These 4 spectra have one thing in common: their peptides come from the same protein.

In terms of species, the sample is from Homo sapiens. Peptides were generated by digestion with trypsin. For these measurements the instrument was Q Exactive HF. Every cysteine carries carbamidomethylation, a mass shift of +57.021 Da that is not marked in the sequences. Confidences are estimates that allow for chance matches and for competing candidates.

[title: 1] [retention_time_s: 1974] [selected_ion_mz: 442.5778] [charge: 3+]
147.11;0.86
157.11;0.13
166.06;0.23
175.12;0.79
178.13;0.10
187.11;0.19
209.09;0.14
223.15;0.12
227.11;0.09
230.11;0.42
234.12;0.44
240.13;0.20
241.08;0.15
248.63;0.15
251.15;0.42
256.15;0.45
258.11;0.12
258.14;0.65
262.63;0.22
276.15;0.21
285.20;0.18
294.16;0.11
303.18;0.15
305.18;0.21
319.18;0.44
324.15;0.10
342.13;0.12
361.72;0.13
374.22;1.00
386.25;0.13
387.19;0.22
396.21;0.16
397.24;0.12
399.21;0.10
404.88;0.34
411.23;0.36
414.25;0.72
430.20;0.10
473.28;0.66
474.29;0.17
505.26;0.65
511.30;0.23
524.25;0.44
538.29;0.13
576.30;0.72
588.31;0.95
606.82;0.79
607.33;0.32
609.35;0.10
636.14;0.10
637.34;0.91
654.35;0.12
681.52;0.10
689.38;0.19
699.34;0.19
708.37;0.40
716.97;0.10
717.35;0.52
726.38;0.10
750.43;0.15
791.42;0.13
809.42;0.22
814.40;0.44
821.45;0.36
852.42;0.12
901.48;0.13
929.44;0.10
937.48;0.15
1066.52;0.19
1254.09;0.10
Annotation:
147.11: y1
223.15: a2
251.15: b2
258.14: y2-H2O
276.15: y2
319.18: b5++
404.88: y10+++
411.23: b7++
430.20: internal ATQE
505.26: y4
524.25: internal HRTE
538.29: y9++
576.30: y5
606.82: y10++
609.35: a5
637.34: b5
689.38: y6
750.43: b6
Possible sequences:
  LHRTELATQEK [0.99]

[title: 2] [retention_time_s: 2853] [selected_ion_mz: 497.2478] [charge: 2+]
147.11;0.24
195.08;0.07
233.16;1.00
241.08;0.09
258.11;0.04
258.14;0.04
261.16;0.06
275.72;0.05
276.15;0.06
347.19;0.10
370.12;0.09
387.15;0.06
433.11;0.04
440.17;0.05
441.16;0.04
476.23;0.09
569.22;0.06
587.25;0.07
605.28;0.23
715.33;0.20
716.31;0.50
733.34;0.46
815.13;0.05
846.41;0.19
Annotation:
147.11: y1
233.16: a2
258.11: internal QE
258.14: y2-H2O
261.16: b2
276.15: y2
347.19: y3
387.15: internal QEE
476.23: y4
605.28: y5
715.33: y6-H2O
716.31: y6-NH3
733.34: y6
846.41: y7
Possible sequences:
  FLQEEAEK [0.99]

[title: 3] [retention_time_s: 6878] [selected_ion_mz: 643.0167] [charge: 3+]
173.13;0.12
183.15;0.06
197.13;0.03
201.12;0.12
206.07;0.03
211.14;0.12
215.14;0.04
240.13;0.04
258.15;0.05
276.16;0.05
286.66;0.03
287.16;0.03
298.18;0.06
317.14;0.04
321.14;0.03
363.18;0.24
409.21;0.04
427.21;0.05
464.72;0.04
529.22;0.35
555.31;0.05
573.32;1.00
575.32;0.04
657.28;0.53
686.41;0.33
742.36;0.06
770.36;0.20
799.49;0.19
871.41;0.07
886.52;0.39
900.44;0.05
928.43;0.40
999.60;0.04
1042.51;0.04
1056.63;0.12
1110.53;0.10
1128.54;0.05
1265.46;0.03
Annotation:
173.13: internal LS-CO
183.15: internal LP-CO
197.13: internal LT-H2O
201.12: internal LS
211.14: internal LP
215.14: internal LT
258.15: y2-H2O
276.16: y2
298.18: internal PLS
317.14: b2
363.18: y3
427.21: b7-H2O++
464.72: b8++
529.22: b4
555.31: y5-H2O
573.32: y5
657.28: b5
686.41: y6
742.36: a6
770.36: b6
799.49: y7
871.41: b7
886.52: y8
900.44: a8
928.43: b8
999.60: y9
1056.63: y10
1110.53: b10-H2O
1128.54: b10
Possible sequences:
  CRPDQLTGLSLLPLSEK [0.99]

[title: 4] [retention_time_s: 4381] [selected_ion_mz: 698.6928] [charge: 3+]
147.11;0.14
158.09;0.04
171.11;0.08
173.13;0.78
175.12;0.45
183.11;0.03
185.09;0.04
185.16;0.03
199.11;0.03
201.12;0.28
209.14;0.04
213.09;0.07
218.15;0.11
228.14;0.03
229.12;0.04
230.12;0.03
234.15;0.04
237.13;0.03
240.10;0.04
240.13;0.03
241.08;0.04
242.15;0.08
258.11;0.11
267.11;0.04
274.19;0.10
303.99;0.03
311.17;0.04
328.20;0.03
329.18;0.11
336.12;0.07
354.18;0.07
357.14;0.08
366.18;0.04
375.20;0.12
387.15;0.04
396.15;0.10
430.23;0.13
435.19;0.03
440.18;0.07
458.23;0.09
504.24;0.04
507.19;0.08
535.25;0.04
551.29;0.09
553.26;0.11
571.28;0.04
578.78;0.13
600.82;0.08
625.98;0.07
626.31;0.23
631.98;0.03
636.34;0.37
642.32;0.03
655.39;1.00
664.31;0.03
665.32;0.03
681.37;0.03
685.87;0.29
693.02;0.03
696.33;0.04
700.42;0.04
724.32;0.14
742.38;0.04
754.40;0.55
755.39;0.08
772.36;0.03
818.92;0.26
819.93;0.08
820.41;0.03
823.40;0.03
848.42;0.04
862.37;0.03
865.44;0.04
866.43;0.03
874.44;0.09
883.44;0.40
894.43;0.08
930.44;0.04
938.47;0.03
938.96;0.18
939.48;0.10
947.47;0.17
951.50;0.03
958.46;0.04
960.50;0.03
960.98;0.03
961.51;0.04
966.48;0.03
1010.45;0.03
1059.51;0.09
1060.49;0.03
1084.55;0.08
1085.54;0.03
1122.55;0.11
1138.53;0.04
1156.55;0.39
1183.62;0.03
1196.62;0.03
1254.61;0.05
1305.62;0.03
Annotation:
158.09: y1-NH3
171.11: internal VA
173.13: a2
175.12: y1
183.11: b2-H2O
201.12: b2
209.14: internal HV-CO
230.12: internal QE-CO
237.13: internal HV
240.10: internal QE-H2O
242.15: internal LQ
258.11: internal QE
267.11: internal EH
311.17: b3-H2O
329.18: b3
366.18: internal EHV
375.20: y3
387.15: internal QEE
396.15: internal EEH
430.23: a4
458.23: b4
504.24: y4
551.29: y9++
600.82: y10++
631.98: y16+++
636.34: y11++
685.87: y12++
693.02: p-NH3+++
696.33: a6
724.32: b6
754.40: y13++
772.36: y6-NH3
818.92: y14++
823.40: b7
874.44: y15-H2O++
883.44: y15++
894.43: b8
938.47: y16-H2O++
938.96: y16-NH3++
947.47: y16++
1084.55: y9-NH3
1183.62: y10-NH3
Possible sequences:
  SLQEEHVAVAQLREEAER [0.99]

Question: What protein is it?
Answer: Plectin (PLEC, Q15149).